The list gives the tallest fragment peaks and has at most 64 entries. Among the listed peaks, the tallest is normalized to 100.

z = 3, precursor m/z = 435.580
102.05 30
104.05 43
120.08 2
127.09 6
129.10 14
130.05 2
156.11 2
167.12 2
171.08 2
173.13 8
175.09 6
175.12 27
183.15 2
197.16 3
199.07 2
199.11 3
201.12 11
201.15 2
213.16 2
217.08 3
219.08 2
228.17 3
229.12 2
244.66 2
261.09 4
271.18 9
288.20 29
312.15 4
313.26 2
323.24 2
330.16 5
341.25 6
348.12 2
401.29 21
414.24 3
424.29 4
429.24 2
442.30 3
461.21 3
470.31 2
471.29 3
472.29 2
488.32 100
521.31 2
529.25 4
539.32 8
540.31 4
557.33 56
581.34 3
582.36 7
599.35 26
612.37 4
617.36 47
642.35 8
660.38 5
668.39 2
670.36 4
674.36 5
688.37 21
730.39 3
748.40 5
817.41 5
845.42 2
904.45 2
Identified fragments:
488.32 → y4
557.33 → b5
617.36 → y5
104.05 → Imm-M
102.05 → Imm-E
288.20 → y2
175.12 → y1
599.35 → y5-H2O
688.37 → b6
401.29 → y3
201.12 → int SL
271.18 → y2-NH3
539.32 → b5-H2O
173.13 → int SL-CO
341.25 → b3
817.41 → b7
330.16 → int LTD
660.38 → a6
748.40 → y6
261.09 → int ME
540.31 → b5-NH3
424.29 → b4-H2O
670.36 → b6-H2O
312.15 → int LTD-H2O
730.39 → y6-H2O
461.21 → int LTDM
442.30 → b4
228.17 → b2
217.08 → int TD
471.29 → y4-NH3
199.07 → int TD-H2O
904.45 → b8
470.31 → y4-H2O
201.15 → y3(2+)
845.42 → y7-H2O
323.24 → b3-H2O
429.24 → int VLTD
348.12 → int TDM
213.16 → int VL
244.66 → y4(2+)
313.26 → a3
Leading candidate: KVLTDMESLIR (99%)
Modifications: none | Elemental formula: C56H101N15O18S | Explained intensity: 85% | Cleavages seen: 9 of 10 | Organism: Akkermansia muciniphila

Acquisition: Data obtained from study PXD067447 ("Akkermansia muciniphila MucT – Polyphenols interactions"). The sample material stems from Akkermansia muciniphila ATCC BAA-835. Peptides were generated by digestion with trypsin. Acquisition: HCD on Orbitrap Exploris 480.